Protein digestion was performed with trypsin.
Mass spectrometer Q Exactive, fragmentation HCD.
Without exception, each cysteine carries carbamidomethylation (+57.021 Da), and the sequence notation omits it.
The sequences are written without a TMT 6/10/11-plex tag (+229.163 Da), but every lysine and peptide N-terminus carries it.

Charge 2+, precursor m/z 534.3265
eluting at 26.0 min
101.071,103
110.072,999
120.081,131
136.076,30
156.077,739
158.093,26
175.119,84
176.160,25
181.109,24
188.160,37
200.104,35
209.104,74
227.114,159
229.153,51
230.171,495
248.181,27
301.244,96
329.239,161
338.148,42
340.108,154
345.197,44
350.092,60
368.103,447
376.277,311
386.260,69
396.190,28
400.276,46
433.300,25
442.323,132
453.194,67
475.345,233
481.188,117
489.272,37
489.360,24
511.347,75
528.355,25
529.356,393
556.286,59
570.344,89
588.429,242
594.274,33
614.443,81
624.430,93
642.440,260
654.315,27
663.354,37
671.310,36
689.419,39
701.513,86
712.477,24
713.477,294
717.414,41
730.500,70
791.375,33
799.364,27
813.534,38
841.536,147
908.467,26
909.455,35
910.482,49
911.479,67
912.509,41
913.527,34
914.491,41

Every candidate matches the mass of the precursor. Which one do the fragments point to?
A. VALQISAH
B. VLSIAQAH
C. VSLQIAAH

(B)
Matched b and y ion counts: 5 for A, 8 for B and 5 for C.

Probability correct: 99%
Fragment ions: [(110.072, "immonium H"), (156.077, "y1"), (230.171, "whole tag"), (529.356, "b3"), (713.477, "b5"), (642.440, "b4"), (329.239, "b1"), (227.114, "y2"), (841.536, "b6"), (442.323, "b2"), (101.071, "immonium Q"), (301.244, "a1"), (624.430, "b4-H2O"), (614.443, "a4"), (511.347, "b3-H2O"), (209.104, "y2-H2O"), (338.148, "y3-NH3"), (200.104, "int AQ")]